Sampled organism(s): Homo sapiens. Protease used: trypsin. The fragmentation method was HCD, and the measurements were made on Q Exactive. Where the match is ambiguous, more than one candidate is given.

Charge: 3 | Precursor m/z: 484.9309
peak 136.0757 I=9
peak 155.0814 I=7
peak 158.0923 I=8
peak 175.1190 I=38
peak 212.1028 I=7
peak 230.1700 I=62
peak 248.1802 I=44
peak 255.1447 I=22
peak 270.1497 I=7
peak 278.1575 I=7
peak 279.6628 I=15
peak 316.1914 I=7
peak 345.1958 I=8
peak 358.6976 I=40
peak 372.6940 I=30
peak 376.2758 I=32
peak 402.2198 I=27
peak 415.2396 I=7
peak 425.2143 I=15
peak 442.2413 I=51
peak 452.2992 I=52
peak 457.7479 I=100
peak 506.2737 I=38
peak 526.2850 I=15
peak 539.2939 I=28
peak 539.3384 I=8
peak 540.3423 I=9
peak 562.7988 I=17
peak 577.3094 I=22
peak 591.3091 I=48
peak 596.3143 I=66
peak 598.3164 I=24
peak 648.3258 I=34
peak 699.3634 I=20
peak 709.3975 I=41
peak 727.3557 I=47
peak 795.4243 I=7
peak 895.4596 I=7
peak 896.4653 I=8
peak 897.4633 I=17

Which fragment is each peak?
y1 +R (175.1190), y4 +P[Oxidation]GP (442.2413), y5 +P (539.2939), y5^2 (270.1497), y6 +G (596.3143), y7 +I (709.3975), y9 +GE (895.4596), y10^2 +R (526.2850), b2 +[TMT6plex]-GD (402.2198), b3^2 +R (279.6628), b5^2 +GE (372.6940), b7^2 +IG (457.7479), b8^2 +P (506.2737), b9^2 +P[Oxidation] (562.7988), b10^2 +G (591.3091), y1-NH3 (158.0923), y2-NH3 (255.1447), y4-NH3 (425.2143), b4-NH3 (598.3164), b5-NH3 (727.3557), b7-NH3 (897.4633), int GP (155.0814), cleaved tag (230.1700), y9+i (896.4653)

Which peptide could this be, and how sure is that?
[TMT6plex]-GDRGEIGPP[Oxidation]GPR [highly likely]

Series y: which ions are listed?
y1, y4, y5, y6, y7, y9 and y10.

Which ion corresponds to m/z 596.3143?
The peak at m/z 596.3143 is y6: the last 6 residues (GPPGPR), charge 1+.